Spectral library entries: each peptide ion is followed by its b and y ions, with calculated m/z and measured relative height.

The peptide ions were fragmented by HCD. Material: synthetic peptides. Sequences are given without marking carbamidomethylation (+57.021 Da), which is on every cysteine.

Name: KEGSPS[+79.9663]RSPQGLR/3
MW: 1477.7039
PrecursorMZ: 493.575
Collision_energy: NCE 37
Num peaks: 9
175.119 999 y1+
258.145 200 b2+
285.672 225 y5++
345.224 225 y3+
407.238 150 y7++
473.283 125 y4+
570.336 750 y5+
611.290 100 y11++
657.368 600 y6+

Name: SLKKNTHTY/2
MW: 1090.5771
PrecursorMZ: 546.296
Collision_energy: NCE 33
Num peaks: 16
182.081 300 y1+
201.123 270 b2+
283.129 779 y2+
329.218 50 b3+
405.235 749 b7++
420.188 240 y3+
446.238 999 y7++
455.759 949 b8++
457.313 50 b4+
502.780 220 y8++
521.235 70 y4+
635.278 380 y5+
672.404 80 b6+
763.373 929 y6+
809.463 450 b7+
891.468 789 y7+

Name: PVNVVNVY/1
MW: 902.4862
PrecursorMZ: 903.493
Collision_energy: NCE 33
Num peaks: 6
197.128 150 b2+
311.171 999 b3+
410.240 939 b4+
509.308 250 b5+
623.351 220 b6+
722.420 140 b7+

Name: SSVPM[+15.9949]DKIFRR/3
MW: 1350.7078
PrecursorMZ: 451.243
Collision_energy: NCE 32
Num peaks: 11
175.071 155 b2+
175.119 98 y1+
360.237 169 y5++
417.751 56 y6++
478.288 28 y3+
491.269 56 y7++
539.795 999 y8++
589.329 141 y9++
632.845 70 y10++
719.468 28 y5+
834.494 14 y6+

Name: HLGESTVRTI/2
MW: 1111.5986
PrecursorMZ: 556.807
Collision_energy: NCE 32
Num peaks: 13
233.150 10 y2+
251.150 629 b2+
308.172 20 b3+
389.251 20 y3+
437.214 40 b4+
440.735 30 b8++
488.319 10 y4+
491.259 30 b9++
589.367 20 y5+
676.399 120 y6+
805.441 50 y7+
862.463 999 y8+
975.547 360 y9+

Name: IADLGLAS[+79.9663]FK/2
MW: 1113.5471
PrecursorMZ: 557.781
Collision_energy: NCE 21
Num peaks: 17
147.113 30 y1+
185.128 490 b2+
294.181 30 y2+
300.155 420 b3+
413.239 170 b4+
461.180 90 y3+
465.720 30 y8++
470.261 100 b5+
501.239 20 y9++
532.217 120 y4+
583.345 80 b6+
645.301 100 y5+
654.382 40 b7+
702.322 639 y6+
815.406 190 y7+
930.433 999 y8+
1001.470 420 y9+

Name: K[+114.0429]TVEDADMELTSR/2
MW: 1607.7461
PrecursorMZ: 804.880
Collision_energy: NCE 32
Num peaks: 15
175.119 80 y1+
262.151 80 y2+
344.193 140 b2+
363.199 120 y3+
443.261 140 b3+
476.283 160 y4+
572.304 40 b4+
605.325 110 y5+
736.366 440 y6+
851.393 260 y7+
922.430 390 y8+
1037.457 599 y9+
1166.499 889 y10+
1265.568 999 y11+
1366.615 470 y12+

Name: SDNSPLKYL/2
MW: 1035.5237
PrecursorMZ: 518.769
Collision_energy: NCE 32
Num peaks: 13
132.102 774 y1+
203.066 535 b2+
295.165 633 y2+
317.109 281 b3+
317.202 141 y5++
404.141 295 b4+
423.260 577 y3+
614.278 183 b6+
633.397 816 y5+
720.429 253 y6+
742.373 141 b7+
834.472 999 y7+
905.436 295 b8+

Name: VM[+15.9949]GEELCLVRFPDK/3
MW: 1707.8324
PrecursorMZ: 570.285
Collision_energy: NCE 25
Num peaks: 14
147.113 73 y1+
247.111 176 b2+
359.193 29 y3+
506.261 15 y4+
517.776 29 y8++
562.218 15 b5+
574.318 73 y9++
638.840 73 y10++
662.362 29 y5+
703.361 44 y11++
731.872 999 y12++
761.430 29 y6+
805.389 264 y13++
874.515 15 y7+

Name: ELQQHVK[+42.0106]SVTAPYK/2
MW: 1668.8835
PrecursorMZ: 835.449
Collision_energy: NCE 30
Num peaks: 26
147.113 190 y1+
243.134 20 b2+
310.176 120 y2+
371.193 70 b3+
407.229 999 y3+
478.266 230 y4+
499.251 20 b4+
579.314 160 y5+
586.327 150 y10++
596.820 20 b10++
636.310 170 b5+
650.356 60 y11++
678.382 40 y6+
680.865 20 b12++
735.378 200 b6+
765.414 180 y7+
770.928 90 y13++
905.484 150 b7+
935.520 310 y8+
992.516 90 b8+
1034.588 220 y9+
1171.647 250 y10+
1192.632 60 b10+
1263.669 160 b11+
1299.706 90 y11+
1523.785 20 b13+

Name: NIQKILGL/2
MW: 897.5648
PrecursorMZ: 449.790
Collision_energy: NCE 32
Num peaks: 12
132.102 911 y1+
189.123 999 y2+
228.134 531 b2+
302.207 240 y3+
356.193 278 b3+
392.768 51 y7++
415.292 63 y4+
543.386 632 y5+
597.372 443 b5+
671.445 771 y6+
710.456 177 b6+
767.477 101 b7+